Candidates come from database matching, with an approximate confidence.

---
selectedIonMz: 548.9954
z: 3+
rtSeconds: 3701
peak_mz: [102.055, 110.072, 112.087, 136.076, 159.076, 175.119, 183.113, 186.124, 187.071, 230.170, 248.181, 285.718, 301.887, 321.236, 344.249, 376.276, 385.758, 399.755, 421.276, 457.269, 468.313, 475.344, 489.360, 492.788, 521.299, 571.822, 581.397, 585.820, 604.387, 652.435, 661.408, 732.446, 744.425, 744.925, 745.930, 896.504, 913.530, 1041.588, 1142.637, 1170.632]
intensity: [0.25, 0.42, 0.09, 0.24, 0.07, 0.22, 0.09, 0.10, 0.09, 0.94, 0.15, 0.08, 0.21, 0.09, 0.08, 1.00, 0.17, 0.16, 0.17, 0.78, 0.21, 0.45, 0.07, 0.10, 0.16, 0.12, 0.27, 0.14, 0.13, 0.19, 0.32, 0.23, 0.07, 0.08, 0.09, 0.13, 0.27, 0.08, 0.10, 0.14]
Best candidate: (tmt)-RVLAEDAGEVK(tmt) [99%]
Theoretical neutral mass: 1643.9612 Da; Precursor error: +1.9 ppm; Intensity explained: 73%; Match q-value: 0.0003; Protein: Obscurin (Obscn, A2AAJ9); Location: 2693-2703; Protein's organism: Mus musculus
Labelled peaks:
376.276,y(1)
475.344,y(2)
604.387,y(3)
661.408,y(4)
732.446,y(5)
399.755,b(5)^2
913.530,b(6)
457.269,b(6)^2
492.788,b(7)^2
1041.588,b(8)
521.299,b(8)^2
1170.632,b(9)
585.820,b(9)^2
571.822,y(9)-H2O^2
468.313,b(2)-NH3
581.397,b(3)-NH3
652.435,b(4)-NH3
896.504,b(6)-NH3
1142.637,a(9)
159.076,internal-DA-CO
187.071,internal-DA
102.055,immonium E
112.087,immonium R-NH3
230.170,tag ion

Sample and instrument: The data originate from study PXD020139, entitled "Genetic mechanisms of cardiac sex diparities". The origin of the sample is Mus musculus. The sample was digested using trypsin. The measurements used Q Exactive HF as the mass spectrometer and HCD for fragmentation.